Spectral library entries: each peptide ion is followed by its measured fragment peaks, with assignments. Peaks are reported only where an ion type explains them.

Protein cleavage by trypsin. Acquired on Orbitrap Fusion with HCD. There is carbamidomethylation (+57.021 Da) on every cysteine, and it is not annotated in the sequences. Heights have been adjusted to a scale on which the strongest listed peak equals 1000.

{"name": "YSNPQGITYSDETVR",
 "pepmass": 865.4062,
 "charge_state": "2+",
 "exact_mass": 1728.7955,
 "peaks": [[175.118, 617, "y1"], [251.101, 255, "b2"], [504.275, 234, "y4"], [683.335, 527, "y12++"], [706.336, 301, "y6"], [869.398, 330, "y7"], [970.446, 944, "y8"], [1083.528, 324, "y9"], [1140.551, 1000, "y10"], [1268.614, 271, "y11"], [1365.662, 820, "y12"]]}
How sure: very high

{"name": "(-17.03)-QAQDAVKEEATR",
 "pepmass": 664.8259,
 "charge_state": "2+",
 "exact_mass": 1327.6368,
 "peaks": [[143.118, 158, "internal AV-CO"], [155.081, 66, "a2"], [158.092, 37, "y1-NH3"], [159.076, 94, "internal DA-CO"], [171.112, 101, "internal AV"], [175.118, 350, "y1"], [183.076, 105, "b2"], [187.071, 72, "internal DA"], [200.102, 69, "internal AQ"], [244.092, 94, "internal QD"], [276.167, 44, "y2"], [283.140, 43, "a3"], [286.139, 204, "internal DAV"], [311.134, 425, "b3"], [315.129, 92, "internal AQD"], [347.203, 210, "y3"], [367.195, 92, "y6++"], [398.167, 49, "a4"], [409.134, 56, "b4-NH3"], [416.728, 71, "y7++"], [426.161, 903, "b4"], [452.247, 210, "y8++"], [469.201, 50, "a5"], [476.245, 264, "y4"], [497.198, 478, "b5"], [509.761, 99, "y9++"], [587.277, 66, "y5-H2O"], [596.267, 45, "b6"], [605.287, 505, "y5"], [655.818, 78, "precursor-H2O++"], [656.320, 113, "precursor-H2O++ isotope"], [733.382, 1000, "y6"], [832.449, 409, "y7"], [853.404, 50, "b8"], [903.487, 163, "y8"], [1018.510, 147, "y9"]]}
How sure: very high

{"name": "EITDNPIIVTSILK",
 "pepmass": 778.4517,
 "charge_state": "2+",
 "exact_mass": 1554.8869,
 "peaks": [[147.112, 455, "y1"], [215.138, 1000, "a2"], [225.123, 167, "b2-H2O"], [243.133, 350, "b2"], [260.196, 278, "y2"], [325.186, 109, "internal NPI"], [326.170, 235, "b3-H2O"], [327.130, 117, "internal DNP"], [331.124, 190, "internal TDN"], [561.360, 248, "y5"], [660.428, 286, "y6"], [773.513, 375, "y7"], [886.596, 115, "y8"], [983.647, 824, "y9"], [1097.690, 110, "y10"], [1313.761, 172, "y12"]]}
How sure: very high

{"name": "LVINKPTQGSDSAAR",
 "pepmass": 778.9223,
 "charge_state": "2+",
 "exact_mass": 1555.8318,
 "peaks": [[159.076, 20, "internal SA"], [175.118, 115, "y1"], [185.164, 195, "a2"], [200.139, 21, "internal IN-CO"], [213.159, 256, "b2"], [228.134, 100, "internal IN"], [243.145, 184, "internal NK"], [246.156, 24, "y2"], [326.243, 66, "b3"], [327.202, 38, "internal VIN"], [356.228, 57, "internal INK"], [404.224, 133, "y4"], [440.287, 38, "b4"], [495.233, 21, "y10++"], [559.284, 62, "y11++"], [616.303, 46, "y12++"], [663.305, 66, "y7"], [672.846, 73, "y13++"], [770.412, 28, "precursor-NH3++"], [791.363, 35, "y8"], [892.405, 38, "y9"], [971.450, 32, "y10-H2O"], [972.440, 46, "y10-NH3"], [989.463, 1000, "y10"], [1117.558, 81, "y11"], [1231.600, 141, "y12"], [1344.684, 52, "y13"]]}
How sure: very high